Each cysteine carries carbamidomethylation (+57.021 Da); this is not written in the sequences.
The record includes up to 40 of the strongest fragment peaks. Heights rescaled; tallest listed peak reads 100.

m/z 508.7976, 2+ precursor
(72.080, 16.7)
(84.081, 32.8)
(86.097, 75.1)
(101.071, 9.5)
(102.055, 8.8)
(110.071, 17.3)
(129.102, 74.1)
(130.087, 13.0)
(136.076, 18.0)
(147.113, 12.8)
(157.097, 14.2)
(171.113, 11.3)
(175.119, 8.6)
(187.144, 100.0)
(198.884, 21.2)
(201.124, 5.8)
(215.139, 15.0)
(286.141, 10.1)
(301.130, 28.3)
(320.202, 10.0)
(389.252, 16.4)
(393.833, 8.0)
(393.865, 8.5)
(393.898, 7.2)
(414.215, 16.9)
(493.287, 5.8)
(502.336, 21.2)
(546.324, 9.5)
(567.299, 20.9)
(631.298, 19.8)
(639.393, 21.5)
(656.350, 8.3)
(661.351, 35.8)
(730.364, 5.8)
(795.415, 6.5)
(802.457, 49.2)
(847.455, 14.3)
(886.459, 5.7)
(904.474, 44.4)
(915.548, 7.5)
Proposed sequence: TIYHINKK
Assignment confidence: 99%
Mods: none
Explained intensity: 64%
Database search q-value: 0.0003
Interpreted peaks: imm(K-NH3) 84.081 | imm(L/I) 86.097 | imm(H) 110.071 | y1-H2O+ 129.102 | y1-NH3+ 130.087 | imm(Y) 136.076 | y1+ 147.113 | a2+ 187.144 | b2+ 215.139 | int. YH 301.130 | y5++ 320.202 | y3+ 389.252 | int. IYH 414.215 | int. HINK 493.287 | y4+ 502.336 | y5+ 639.393 | y6+ 802.457 | y7+ 915.548
Likely also present: IGSVDAAKEK [z=2] - b2+ 171.113 | y5+ 546.324 | y6+ 661.351 | y8+ 847.455 | y9+ 904.474

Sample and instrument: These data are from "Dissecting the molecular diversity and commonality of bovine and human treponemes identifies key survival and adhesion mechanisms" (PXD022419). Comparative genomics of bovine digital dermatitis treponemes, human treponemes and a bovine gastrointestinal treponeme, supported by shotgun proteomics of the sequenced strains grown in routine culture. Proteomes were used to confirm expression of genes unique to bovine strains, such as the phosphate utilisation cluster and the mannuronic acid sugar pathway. Recorded for this sample: organism: Treponema phagedenis; material: cell pellet. Digestion of the proteins employed trypsin. Which instrument? Q Exactive.